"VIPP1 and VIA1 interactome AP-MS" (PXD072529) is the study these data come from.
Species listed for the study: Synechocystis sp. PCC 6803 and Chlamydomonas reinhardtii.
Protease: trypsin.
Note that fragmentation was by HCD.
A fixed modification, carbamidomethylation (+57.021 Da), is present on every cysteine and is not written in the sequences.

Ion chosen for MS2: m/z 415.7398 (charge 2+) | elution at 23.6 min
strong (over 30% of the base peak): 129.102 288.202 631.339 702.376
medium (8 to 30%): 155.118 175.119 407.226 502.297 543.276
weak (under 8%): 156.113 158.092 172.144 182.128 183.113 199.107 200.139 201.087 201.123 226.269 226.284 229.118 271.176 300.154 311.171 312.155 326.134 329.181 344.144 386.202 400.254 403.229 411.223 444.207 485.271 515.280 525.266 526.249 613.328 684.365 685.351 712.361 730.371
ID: KAEVDLR
How sure: 0.99
Explained intensity: 82%
Bonds covered: 6 of 6
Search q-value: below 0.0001
Observed mass: 829.465 Da
Peak annotations:
158.092: y1-NH3
172.144: a2
175.119: y1
182.128: b2-H2O
183.113: b2-NH3
200.139: b2
201.087: internal AE
201.123: internal EV-CO
229.118: internal EV
271.176: y2-NH3
288.202: y2
300.154: internal AEV
311.171: b3-H2O
312.155: b3-NH3
326.134: internal EVD-H2O
329.181: b3
344.144: internal EVD
386.202: y3-NH3
403.229: y3
407.226: parent-NH3²⁺
411.223: b4-NH3
485.271: y4-NH3
502.297: y4
515.280: a5
525.266: b5-H2O
526.249: b5-NH3
543.276: b5
613.328: y5-H2O
631.339: y5
684.365: y6-H2O
685.351: y6-NH3
702.376: y6